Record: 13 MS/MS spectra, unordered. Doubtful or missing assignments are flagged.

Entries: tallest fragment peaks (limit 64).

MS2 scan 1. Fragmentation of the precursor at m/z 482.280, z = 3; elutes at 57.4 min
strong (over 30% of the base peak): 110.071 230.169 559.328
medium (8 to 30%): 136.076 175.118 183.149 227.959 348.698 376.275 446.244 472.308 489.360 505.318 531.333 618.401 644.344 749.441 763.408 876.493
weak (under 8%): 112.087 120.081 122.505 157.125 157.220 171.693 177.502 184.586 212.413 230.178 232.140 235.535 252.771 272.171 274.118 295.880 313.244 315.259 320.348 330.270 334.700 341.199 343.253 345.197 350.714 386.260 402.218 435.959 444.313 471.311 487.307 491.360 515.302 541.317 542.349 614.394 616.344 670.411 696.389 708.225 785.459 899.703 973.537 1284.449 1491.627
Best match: (tmt)-ESLHMLEK(tmt) 95%
Fragment assignments: 376.275: y1, 505.318: y2, 618.401: y3, 749.441: y4, 446.244: b2, 559.328: b3, 696.389: b4, 348.698: b4++, 487.307: y2-H2O, 541.317: b3-H2O, 531.333: a3, 110.071: immonium H, 230.169: tag ion

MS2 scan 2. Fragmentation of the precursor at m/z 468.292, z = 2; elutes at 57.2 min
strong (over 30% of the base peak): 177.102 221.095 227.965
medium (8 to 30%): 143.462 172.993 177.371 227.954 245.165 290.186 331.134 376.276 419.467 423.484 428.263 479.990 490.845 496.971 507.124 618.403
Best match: unidentified

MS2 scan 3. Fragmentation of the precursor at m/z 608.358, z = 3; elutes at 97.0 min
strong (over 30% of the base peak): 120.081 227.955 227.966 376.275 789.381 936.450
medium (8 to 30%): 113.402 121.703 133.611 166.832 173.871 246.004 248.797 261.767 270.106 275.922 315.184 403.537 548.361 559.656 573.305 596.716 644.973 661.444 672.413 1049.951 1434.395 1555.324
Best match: (tmt)-DLDTDFLLLATK(tmt) 95%
Fragment assignments: 376.275: y1, 548.361: y3, 661.444: y4, 573.305: b3, 789.381: b5, 936.450: b6, 120.081: immonium F

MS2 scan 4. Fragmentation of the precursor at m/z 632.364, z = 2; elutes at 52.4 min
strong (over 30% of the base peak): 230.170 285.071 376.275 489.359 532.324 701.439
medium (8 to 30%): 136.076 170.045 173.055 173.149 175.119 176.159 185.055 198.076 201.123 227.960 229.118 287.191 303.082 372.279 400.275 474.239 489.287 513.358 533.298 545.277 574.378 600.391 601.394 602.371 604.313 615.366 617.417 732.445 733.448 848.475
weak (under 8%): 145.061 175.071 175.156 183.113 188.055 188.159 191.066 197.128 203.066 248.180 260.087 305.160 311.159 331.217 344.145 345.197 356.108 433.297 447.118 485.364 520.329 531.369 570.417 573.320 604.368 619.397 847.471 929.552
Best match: unassigned

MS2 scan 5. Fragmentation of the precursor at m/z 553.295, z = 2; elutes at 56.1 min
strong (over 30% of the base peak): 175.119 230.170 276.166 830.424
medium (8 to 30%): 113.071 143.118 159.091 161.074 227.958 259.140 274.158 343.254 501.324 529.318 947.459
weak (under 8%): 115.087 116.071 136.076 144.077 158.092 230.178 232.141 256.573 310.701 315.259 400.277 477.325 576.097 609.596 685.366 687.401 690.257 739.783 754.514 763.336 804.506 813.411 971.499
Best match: (tmt)-LGEWDTR 70%; else something else 30%
Fragment assignments: 175.119: y1, 276.166: y2, 763.336: y6, 343.254: b1, 400.277: b2, 529.318: b3, 830.424: b5, 158.092: y1-NH3, 259.140: y2-NH3, 315.259: a1, 501.324: a3, 159.091: immonium W, 230.170: tag ion

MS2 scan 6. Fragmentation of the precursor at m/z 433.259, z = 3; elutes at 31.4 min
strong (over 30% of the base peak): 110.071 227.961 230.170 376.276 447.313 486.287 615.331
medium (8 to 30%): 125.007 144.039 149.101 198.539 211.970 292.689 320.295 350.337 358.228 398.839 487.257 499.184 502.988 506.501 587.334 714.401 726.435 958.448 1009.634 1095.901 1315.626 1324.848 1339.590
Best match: (tmt)-QQEVHAK(tmt) 95%
Fragment assignments: 376.276: y1, 447.313: y2, 292.689: y3++, 358.228: b1, 486.287: b2, 615.331: b3, 714.401: b4, 587.334: a3, 110.071: immonium H, 230.170: tag ion

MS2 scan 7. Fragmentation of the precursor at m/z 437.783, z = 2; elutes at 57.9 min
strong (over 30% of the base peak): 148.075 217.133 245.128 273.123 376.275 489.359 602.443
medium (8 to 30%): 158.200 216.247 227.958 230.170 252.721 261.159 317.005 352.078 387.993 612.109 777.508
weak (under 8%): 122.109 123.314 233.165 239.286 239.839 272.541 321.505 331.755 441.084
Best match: none found

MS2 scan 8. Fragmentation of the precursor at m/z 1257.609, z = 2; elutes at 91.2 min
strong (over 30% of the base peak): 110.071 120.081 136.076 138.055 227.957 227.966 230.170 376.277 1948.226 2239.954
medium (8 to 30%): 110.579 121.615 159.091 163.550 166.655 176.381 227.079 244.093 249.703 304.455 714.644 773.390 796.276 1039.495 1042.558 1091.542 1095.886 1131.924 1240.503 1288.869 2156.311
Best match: not identified

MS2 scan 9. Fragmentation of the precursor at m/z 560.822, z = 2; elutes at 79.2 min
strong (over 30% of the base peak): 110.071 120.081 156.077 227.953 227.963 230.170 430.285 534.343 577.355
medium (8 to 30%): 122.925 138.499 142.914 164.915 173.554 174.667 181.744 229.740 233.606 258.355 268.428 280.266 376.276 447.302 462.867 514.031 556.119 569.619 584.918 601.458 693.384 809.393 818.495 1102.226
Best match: (tmt)-SLFLQFH 40%; else something else 60%
Fragment assignments: 156.077: y1, 430.285: b2, 577.355: b3, 818.495: b5, 110.071: immonium H, 120.081: immonium F, 230.170: tag ion

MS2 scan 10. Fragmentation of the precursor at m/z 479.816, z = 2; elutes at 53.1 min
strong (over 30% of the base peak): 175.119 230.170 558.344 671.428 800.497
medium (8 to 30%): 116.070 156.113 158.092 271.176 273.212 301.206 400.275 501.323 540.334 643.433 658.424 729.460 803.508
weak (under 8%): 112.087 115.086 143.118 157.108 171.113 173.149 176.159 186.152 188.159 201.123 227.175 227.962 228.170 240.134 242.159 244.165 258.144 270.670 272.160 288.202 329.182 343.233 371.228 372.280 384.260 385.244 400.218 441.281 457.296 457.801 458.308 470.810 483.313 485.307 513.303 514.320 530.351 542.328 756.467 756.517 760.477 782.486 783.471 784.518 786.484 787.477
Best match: (tmt)-AVTGILR 85%; else something else 15%
Fragment assignments: 175.119: y1, 288.202: y2, 458.308: y4, 658.424: y6, 301.206: b1, 400.275: b2, 501.323: b3, 558.344: b4, 671.428: b5, 784.518: b6, 157.108: y1-H2O, 158.092: y1-NH3, 271.176: y2-NH3, 384.260: y3-NH3, 441.281: y4-NH3, 542.328: y5-NH3, 483.313: b3-H2O, 540.334: b4-H2O, 273.212: a1, 372.280: a2, 530.351: a4, 643.433: a5, 756.517: a6, 470.810: parent-H2O++, 143.118: int(GI-CO), 171.113: int(GI), 201.123: int(VT), 227.175: int(IL), 240.134: int(VTG-H2O), 258.144: int(VTG), 272.160: int(TGI), 371.228: int(VTGI), 385.244: int(TGIL), 112.087: immonium R-NH3, 230.170: tag ion

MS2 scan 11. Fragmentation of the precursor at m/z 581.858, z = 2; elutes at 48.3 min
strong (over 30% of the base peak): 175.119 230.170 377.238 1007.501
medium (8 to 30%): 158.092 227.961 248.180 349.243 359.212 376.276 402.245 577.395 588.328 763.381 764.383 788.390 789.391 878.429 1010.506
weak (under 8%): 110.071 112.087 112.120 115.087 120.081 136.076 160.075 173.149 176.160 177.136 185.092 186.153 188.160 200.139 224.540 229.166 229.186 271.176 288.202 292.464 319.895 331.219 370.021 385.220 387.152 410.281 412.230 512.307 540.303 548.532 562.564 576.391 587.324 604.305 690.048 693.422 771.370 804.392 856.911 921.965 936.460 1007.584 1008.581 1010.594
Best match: no confident match

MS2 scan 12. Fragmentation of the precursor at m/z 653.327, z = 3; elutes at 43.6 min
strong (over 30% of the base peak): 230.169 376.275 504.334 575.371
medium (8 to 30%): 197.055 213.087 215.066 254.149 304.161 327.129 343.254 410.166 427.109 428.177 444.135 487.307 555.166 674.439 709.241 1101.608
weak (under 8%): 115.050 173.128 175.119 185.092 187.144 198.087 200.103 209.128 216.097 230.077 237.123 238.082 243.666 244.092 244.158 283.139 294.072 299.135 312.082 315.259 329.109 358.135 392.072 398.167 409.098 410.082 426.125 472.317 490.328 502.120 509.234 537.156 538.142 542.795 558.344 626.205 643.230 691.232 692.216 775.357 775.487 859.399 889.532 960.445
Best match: none found

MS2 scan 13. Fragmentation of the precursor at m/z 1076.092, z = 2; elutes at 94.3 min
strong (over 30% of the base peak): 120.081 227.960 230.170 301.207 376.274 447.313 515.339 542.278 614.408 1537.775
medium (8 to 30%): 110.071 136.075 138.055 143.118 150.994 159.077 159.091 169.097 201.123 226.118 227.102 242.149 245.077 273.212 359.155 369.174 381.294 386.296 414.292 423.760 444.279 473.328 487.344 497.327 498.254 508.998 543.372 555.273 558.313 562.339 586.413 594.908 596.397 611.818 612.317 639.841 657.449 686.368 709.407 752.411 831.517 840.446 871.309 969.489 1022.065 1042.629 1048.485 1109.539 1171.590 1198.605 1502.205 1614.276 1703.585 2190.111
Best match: no peptide assigned

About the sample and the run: Species of origin: Drosophila melanogaster. Conditions of this sample: material: embryos; time: 18-24 h after egg laying; extract: anti-HA immunoprecipitation; mixed conditions: BRWD3-HA IP and Oregon-R control IP, 3 replicates each. Proteins were proteolysed with trypsin. Fragmentation was carried out by HCD, with Orbitrap Fusion as the instrument.